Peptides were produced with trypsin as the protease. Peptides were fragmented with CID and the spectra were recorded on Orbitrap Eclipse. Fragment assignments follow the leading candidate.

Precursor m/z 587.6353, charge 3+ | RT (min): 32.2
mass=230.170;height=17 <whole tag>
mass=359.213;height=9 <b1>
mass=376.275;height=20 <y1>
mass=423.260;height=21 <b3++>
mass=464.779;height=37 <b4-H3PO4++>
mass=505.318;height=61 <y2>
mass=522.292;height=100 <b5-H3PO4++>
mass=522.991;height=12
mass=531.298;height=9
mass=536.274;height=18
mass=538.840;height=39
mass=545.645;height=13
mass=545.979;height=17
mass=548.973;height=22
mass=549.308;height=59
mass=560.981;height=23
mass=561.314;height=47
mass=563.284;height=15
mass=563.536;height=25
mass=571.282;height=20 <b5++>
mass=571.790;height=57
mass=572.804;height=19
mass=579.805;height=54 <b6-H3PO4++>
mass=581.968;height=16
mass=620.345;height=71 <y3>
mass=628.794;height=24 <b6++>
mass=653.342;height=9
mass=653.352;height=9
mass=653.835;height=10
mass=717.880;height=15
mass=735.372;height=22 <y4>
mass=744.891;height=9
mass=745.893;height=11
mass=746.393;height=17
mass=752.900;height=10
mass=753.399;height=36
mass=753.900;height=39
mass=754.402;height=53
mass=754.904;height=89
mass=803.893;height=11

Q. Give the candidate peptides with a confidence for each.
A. [TMT6plex]-EK[TMT6plex]ET[Phospho]DDEK[TMT6plex]
Probability correct: 99%